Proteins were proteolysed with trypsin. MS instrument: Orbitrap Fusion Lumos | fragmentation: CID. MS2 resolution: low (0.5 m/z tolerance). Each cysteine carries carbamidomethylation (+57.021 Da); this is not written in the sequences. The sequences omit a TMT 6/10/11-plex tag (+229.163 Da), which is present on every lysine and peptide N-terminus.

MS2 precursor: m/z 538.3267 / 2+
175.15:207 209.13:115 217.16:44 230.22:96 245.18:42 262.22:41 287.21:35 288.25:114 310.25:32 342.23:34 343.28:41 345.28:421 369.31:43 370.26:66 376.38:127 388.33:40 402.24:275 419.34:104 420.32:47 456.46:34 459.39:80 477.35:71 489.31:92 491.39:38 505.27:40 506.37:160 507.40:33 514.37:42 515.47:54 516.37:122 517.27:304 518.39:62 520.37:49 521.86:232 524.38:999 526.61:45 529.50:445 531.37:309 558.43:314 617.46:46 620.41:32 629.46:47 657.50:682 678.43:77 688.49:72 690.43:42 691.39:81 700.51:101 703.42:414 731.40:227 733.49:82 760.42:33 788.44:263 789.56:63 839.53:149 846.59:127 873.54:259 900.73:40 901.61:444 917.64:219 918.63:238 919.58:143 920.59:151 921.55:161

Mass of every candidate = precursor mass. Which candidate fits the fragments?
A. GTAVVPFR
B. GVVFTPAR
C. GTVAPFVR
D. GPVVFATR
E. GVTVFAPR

GTAVVPFR, choice A.

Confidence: secure, 99%
Interpreted peaks:
m/z 175.15: y1
m/z 419.34: y3
m/z 617.46: y5
m/z 688.49: y6
m/z 287.21: b1
m/z 388.33: b2
m/z 459.39: b3
m/z 558.43: b4
m/z 657.50: b5
m/z 901.61: b7
m/z 402.24: y3-NH3
m/z 370.26: b2-H2O
m/z 629.46: a5
m/z 529.50: precursor-H2O++